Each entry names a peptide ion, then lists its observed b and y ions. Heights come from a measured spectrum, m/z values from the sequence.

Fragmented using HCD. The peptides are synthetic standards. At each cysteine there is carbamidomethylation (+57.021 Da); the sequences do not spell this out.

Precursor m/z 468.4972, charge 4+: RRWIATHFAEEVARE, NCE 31
mz 148.060; ab 0.03; assignment y_1
mz 304.162; ab 0.03; assignment y_2
mz 307.844; ab 0.09; assignment b_7 3+
mz 356.867; ab 0.13; assignment b_8 3+
mz 375.199; ab 0.12; assignment y_3
mz 380.546; ab 0.11; assignment b_9 3+
mz 392.732; ab 0.05; assignment b_6 2+
mz 423.560; ab 0.11; assignment b_10 3+
mz 461.262; ab 1.00; assignment b_7 2+
mz 466.574; ab 0.07; assignment b_11 3+
mz 474.267; ab 0.16; assignment y_4
mz 534.796; ab 0.08; assignment b_8 2+
mz 570.315; ab 0.05; assignment b_9 2+
mz 575.310; ab 0.01; assignment b_14 3+
mz 603.310; ab 0.20; assignment y_5
mz 634.836; ab 0.05; assignment b_10 2+
mz 699.357; ab 0.04; assignment b_11 2+
mz 732.352; ab 0.27; assignment y_6
mz 803.389; ab 0.19; assignment y_7
mz 950.458; ab 0.02; assignment y_8

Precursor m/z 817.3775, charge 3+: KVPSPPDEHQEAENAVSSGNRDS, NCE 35
mz 228.171; ab 0.21; assignment b_2
mz 411.191; ab 0.04; assignment y_8 2+
mz 412.255; ab 0.02; assignment b_4
mz 491.221; ab 0.04; assignment y_4
mz 548.242; ab 0.19; assignment y_5
mz 635.274; ab 0.29; assignment y_6
mz 721.388; ab 0.04; assignment b_7
mz 722.306; ab 0.90; assignment y_7
mz 800.851; ab 0.10; assignment y_15 2+
mz 821.375; ab 0.38; assignment y_8
mz 865.372; ab 0.04; assignment y_16 2+
mz 892.412; ab 0.17; assignment y_9
mz 922.886; ab 0.02; assignment y_17 2+
mz 971.412; ab 0.15; assignment y_18 2+
mz 1006.455; ab 0.25; assignment y_10
mz 1019.938; ab 1.00; assignment y_19 2+
mz 1063.454; ab 0.10; assignment y_20 2+
mz 1111.981; ab 0.12; assignment y_21 2+
mz 1135.497; ab 0.13; assignment y_11
mz 1206.535; ab 0.15; assignment y_12
mz 1335.577; ab 0.10; assignment y_13
mz 1463.636; ab 0.04; assignment y_14

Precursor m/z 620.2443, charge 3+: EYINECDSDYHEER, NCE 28
mz 175.119; ab 0.08; assignment y_1
mz 285.635; ab 0.05; assignment y_4 2+
mz 293.113; ab 0.26; assignment b_2
mz 304.162; ab 0.16; assignment y_2
mz 367.167; ab 0.11; assignment y_5 2+
mz 406.197; ab 0.01; assignment b_3
mz 433.204; ab 0.17; assignment y_3
mz 468.196; ab 0.14; assignment y_7 2+
mz 525.710; ab 0.13; assignment y_8 2+
mz 570.263; ab 0.19; assignment y_4
mz 605.725; ab 0.61; assignment y_9 2+
mz 670.246; ab 0.37; assignment y_10 2+
mz 727.268; ab 1.00; assignment y_11 2+
mz 733.326; ab 0.14; assignment y_5
mz 783.810; ab 0.39; assignment y_12 2+
mz 848.353; ab 0.07; assignment y_6
mz 865.342; ab 0.02; assignment y_13 2+
mz 935.385; ab 0.17; assignment y_7
mz 1050.412; ab 0.17; assignment y_8
mz 1210.443; ab 0.18; assignment y_9
mz 1339.486; ab 0.04; assignment y_10

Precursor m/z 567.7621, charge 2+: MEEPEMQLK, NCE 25
mz 147.113; ab 0.06; assignment y_1
mz 260.197; ab 0.05; assignment y_2
mz 261.090; ab 0.70; assignment b_2
mz 373.199; ab 0.14; assignment y_6 2+
mz 388.255; ab 0.04; assignment y_3
mz 390.133; ab 0.31; assignment b_3
mz 437.721; ab 0.03; assignment y_7 2+
mz 519.296; ab 0.06; assignment y_4
mz 648.339; ab 0.05; assignment y_5
mz 745.391; ab 1.00; assignment y_6
mz 874.434; ab 0.52; assignment y_7
mz 988.411; ab 0.01; assignment b_8
mz 1003.477; ab 0.21; assignment y_8

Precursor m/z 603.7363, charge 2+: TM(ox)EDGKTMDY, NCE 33
mz 182.081; ab 0.89; assignment y_1
mz 249.090; ab 0.93; assignment b_2
mz 297.108; ab 0.64; assignment y_2
mz 378.133; ab 0.19; assignment b_3
mz 553.212; ab 0.08; assignment y_9 2+
mz 657.291; ab 0.18; assignment y_5
mz 678.276; ab 0.13; assignment b_6
mz 714.313; ab 0.53; assignment y_6
mz 779.324; ab 0.17; assignment b_7
mz 829.340; ab 0.54; assignment y_7
mz 910.365; ab 0.13; assignment b_8
mz 958.382; ab 1.00; assignment y_8
mz 1025.391; ab 0.16; assignment b_9

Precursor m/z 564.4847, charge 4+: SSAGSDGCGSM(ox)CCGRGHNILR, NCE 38
mz 175.071; ab 0.62; assignment b_2
mz 175.119; ab 0.52; assignment y_1
mz 246.108; ab 0.04; assignment b_3
mz 288.203; ab 0.10; assignment y_2
mz 303.130; ab 0.06; assignment b_4
mz 390.162; ab 0.02; assignment b_5
mz 401.287; ab 0.06; assignment y_3
mz 414.870; ab 0.02; assignment y_10 3+
mz 461.770; ab 0.22; assignment y_8 2+
mz 463.881; ab 0.02; assignment y_11 3+
mz 492.892; ab 0.04; assignment y_12 3+
mz 505.189; ab 0.04; assignment b_6
mz 511.899; ab 0.06; assignment y_13 3+
mz 515.330; ab 0.16; assignment y_4
mz 541.785; ab 0.40; assignment y_9 2+
mz 621.801; ab 0.82; assignment y_10 2+
mz 622.592; ab 0.04; assignment y_16 3+
mz 652.389; ab 0.08; assignment y_5
mz 695.318; ab 0.22; assignment y_11 2+
mz 709.410; ab 0.16; assignment y_6
mz 738.834; ab 0.26; assignment y_12 2+
mz 767.345; ab 1.00; assignment y_13 2+
mz 847.361; ab 0.22; assignment y_14 2+
mz 875.871; ab 0.30; assignment y_15 2+
mz 933.385; ab 0.08; assignment y_16 2+

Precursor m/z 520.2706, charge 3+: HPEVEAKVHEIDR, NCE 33
mz 175.119; ab 0.34; assignment y_1
mz 235.119; ab 0.32; assignment b_2
mz 290.146; ab 0.03; assignment y_2
mz 335.169; ab 0.59; assignment y_5 2+
mz 364.162; ab 0.02; assignment b_3
mz 384.704; ab 0.14; assignment y_6 2+
mz 403.230; ab 0.18; assignment y_3
mz 445.740; ab 0.07; assignment b_8 2+
mz 448.751; ab 0.06; assignment y_7 2+
mz 463.230; ab 0.04; assignment b_4
mz 484.270; ab 0.19; assignment y_8 2+
mz 514.270; ab 1.00; assignment b_9 2+
mz 532.273; ab 0.47; assignment y_4
mz 548.791; ab 0.09; assignment y_9 2+
mz 578.791; ab 0.02; assignment b_10 2+
mz 592.273; ab 0.07; assignment b_5
mz 598.325; ab 0.37; assignment y_10 2+
mz 662.846; ab 0.30; assignment y_11 2+
mz 669.331; ab 0.76; assignment y_5
mz 692.846; ab 0.05; assignment b_12 2+
mz 711.373; ab 0.89; assignment y_12 2+
mz 768.400; ab 0.34; assignment y_6
mz 791.405; ab 0.07; assignment b_7
mz 890.473; ab 0.04; assignment b_8
mz 896.495; ab 0.11; assignment y_7
mz 967.532; ab 0.13; assignment y_8
mz 1096.575; ab 0.10; assignment y_9
mz 1195.643; ab 0.05; assignment y_10
mz 1324.686; ab 0.02; assignment y_11

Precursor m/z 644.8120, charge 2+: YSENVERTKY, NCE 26
mz 182.081; ab 0.07; assignment y_1
mz 251.103; ab 0.30; assignment b_2
mz 310.176; ab 0.12; assignment y_2
mz 380.145; ab 0.07; assignment b_3
mz 411.224; ab 0.05; assignment y_3
mz 455.243; ab 0.07; assignment y_7 2+
mz 494.188; ab 0.13; assignment b_4
mz 519.764; ab 0.46; assignment y_8 2+
mz 554.275; ab 1.00; assignment b_9 2+
mz 563.280; ab 0.97; assignment y_9 2+
mz 567.325; ab 0.21; assignment y_4
mz 593.257; ab 0.14; assignment b_5
mz 696.367; ab 0.47; assignment y_5
mz 722.299; ab 0.03; assignment b_6
mz 795.436; ab 0.19; assignment y_6
mz 878.400; ab 0.12; assignment b_7
mz 909.479; ab 0.43; assignment y_7
mz 979.448; ab 0.27; assignment b_8
mz 1038.521; ab 0.36; assignment y_8
mz 1107.543; ab 0.10; assignment b_9
mz 1125.553; ab 0.22; assignment y_9

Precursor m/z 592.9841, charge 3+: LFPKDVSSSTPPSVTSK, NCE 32
mz 147.113; ab 0.03; assignment y_1
mz 234.145; ab 0.03; assignment y_2
mz 261.160; ab 0.23; assignment b_2
mz 309.676; ab 0.07; assignment y_6 2+
mz 335.193; ab 0.06; assignment y_3
mz 358.203; ab 0.62; assignment y_7 2+
mz 408.727; ab 0.01; assignment y_8 2+
mz 521.293; ab 0.04; assignment y_5
mz 601.334; ab 0.02; assignment b_5
mz 618.346; ab 0.46; assignment y_6
mz 700.403; ab 0.04; assignment b_6
mz 710.370; ab 0.03; assignment y_14 2+
mz 715.398; ab 1.00; assignment y_7
mz 758.896; ab 0.17; assignment y_15 2+
mz 772.404; ab 0.01; assignment b_15 2+
mz 787.435; ab 0.03; assignment b_7
mz 816.446; ab 0.07; assignment y_8
mz 874.467; ab 0.03; assignment b_8
mz 903.478; ab 0.04; assignment y_9
mz 961.499; ab 0.03; assignment b_9
mz 990.510; ab 0.03; assignment y_10
mz 1062.547; ab 0.03; assignment b_10
mz 1077.542; ab 0.04; assignment y_11
mz 1291.638; ab 0.02; assignment y_13

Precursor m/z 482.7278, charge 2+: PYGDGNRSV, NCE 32
mz 118.086; ab 0.02; assignment y_1
mz 261.123; ab 0.12; assignment b_2
mz 318.145; ab 0.03; assignment b_3
mz 434.201; ab 0.02; assignment y_8 2+
mz 532.284; ab 0.38; assignment y_5
mz 647.311; ab 0.08; assignment y_6
mz 704.332; ab 1.00; assignment y_7
mz 867.396; ab 0.90; assignment y_8

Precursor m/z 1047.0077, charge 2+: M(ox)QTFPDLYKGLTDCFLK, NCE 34
mz 147.113; ab 0.21; assignment y_1
mz 260.197; ab 0.20; assignment y_2
mz 276.101; ab 0.80; assignment b_2
mz 377.149; ab 0.55; assignment b_3
mz 407.265; ab 0.14; assignment y_3
mz 567.296; ab 0.33; assignment y_4
mz 783.371; ab 0.31; assignment y_6
mz 785.403; ab 0.41; assignment y_13 2+
mz 858.937; ab 0.24; assignment y_14 2+
mz 896.455; ab 0.09; assignment y_7
mz 909.461; ab 0.11; assignment y_15 2+
mz 953.476; ab 0.75; assignment y_8
mz 1081.571; ab 0.50; assignment y_9
mz 1244.634; ab 0.36; assignment y_10
mz 1357.718; ab 0.31; assignment y_11
mz 1569.798; ab 1.00; assignment y_13
mz 1716.867; ab 0.16; assignment y_14
mz 1817.914; ab 0.14; assignment y_15

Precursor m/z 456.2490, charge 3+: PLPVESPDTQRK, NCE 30
mz 147.113; ab 0.02; assignment y_1
mz 211.144; ab 0.31; assignment b_2
mz 266.664; ab 0.13; assignment y_4 2+
mz 303.214; ab 0.02; assignment y_2
mz 308.197; ab 0.01; assignment b_3
mz 372.704; ab 0.20; assignment y_6 2+
mz 407.265; ab 0.02; assignment b_4
mz 416.220; ab 0.12; assignment y_7 2+
mz 431.272; ab 0.03; assignment y_3
mz 480.741; ab 0.20; assignment y_8 2+
mz 530.275; ab 0.18; assignment y_9 2+
mz 532.320; ab 0.21; assignment y_4
mz 536.308; ab 0.02; assignment b_5
mz 578.801; ab 1.00; assignment y_10 2+
mz 623.340; ab 0.01; assignment b_6
mz 635.344; ab 0.06; assignment y_11 2+
mz 647.347; ab 0.08; assignment y_5
mz 744.400; ab 0.46; assignment y_6
mz 831.432; ab 0.37; assignment y_7
mz 960.474; ab 0.65; assignment y_8
mz 1059.543; ab 0.14; assignment y_9

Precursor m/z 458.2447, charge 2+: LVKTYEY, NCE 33
mz 182.081; ab 1.00; assignment y_1
mz 213.160; ab 0.15; assignment b_2
mz 311.124; ab 0.08; assignment y_2
mz 341.255; ab 0.04; assignment b_3
mz 442.302; ab 0.10; assignment b_4
mz 474.187; ab 0.06; assignment y_3
mz 575.235; ab 0.05; assignment y_4
mz 605.366; ab 0.05; assignment b_5
mz 703.330; ab 0.69; assignment y_5
mz 734.408; ab 0.09; assignment b_6
mz 802.398; ab 0.21; assignment y_6

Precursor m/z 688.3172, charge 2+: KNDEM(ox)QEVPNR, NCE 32
mz 175.119; ab 0.10; assignment y_1
mz 243.145; ab 0.06; assignment b_2
mz 289.162; ab 0.03; assignment y_2
mz 358.172; ab 0.12; assignment b_3
mz 386.215; ab 1.00; assignment y_3
mz 485.283; ab 0.29; assignment y_4
mz 487.215; ab 0.04; assignment b_4
mz 614.326; ab 0.11; assignment y_5
mz 742.384; ab 0.13; assignment y_6
mz 762.309; ab 0.03; assignment b_6
mz 889.420; ab 0.13; assignment y_7
mz 891.351; ab 0.09; assignment b_7
mz 990.420; ab 0.22; assignment b_8
mz 1018.462; ab 0.08; assignment y_8
mz 1133.489; ab 0.15; assignment y_9
mz 1247.532; ab 0.19; assignment y_10